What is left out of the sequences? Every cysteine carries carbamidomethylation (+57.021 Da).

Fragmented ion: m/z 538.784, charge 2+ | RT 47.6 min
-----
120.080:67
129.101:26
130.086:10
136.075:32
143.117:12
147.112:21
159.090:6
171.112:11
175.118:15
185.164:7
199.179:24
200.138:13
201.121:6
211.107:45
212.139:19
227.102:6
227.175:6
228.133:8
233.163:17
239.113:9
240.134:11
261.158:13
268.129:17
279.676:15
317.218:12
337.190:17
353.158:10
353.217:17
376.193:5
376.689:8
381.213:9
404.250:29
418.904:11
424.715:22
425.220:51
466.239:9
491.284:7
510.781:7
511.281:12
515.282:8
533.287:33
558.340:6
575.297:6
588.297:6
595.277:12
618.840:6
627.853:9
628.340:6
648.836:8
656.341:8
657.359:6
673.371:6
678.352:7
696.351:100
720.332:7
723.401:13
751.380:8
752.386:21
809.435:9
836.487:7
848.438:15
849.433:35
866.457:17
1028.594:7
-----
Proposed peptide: LN[-17.0265]GLYESGLK [70%]
Neutral mass: 1075.553 Da
Peak assignments: y1-H2O = 129.101, y1-NH3 = 130.086, Imm-Y = 136.075, internal GL-CO = 143.117, y1 = 147.112, internal GL = 171.112, b2 = 211.107, a3 = 240.134, b3 = 268.129, y3 = 317.218, a4 = 353.217, b4 = 381.213, y4 = 404.250, y8-NH3²⁺ = 425.220, y5-H2O = 515.282, y5 = 533.287, y6-H2O = 678.352, y6 = 696.351, y7 = 809.435, y8-H2O = 848.438, y8-NH3 = 849.433, y8 = 866.457

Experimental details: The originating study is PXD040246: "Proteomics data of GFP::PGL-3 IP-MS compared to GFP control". This one is from Caenorhabditis elegans. Sample conditions: material: embryos; treatment: heat stress (26 °C); extract: GFP-Trap immunoprecipitation. Protease: trypsin. Data were collected with HCD fragmentation on Orbitrap Exploris 480.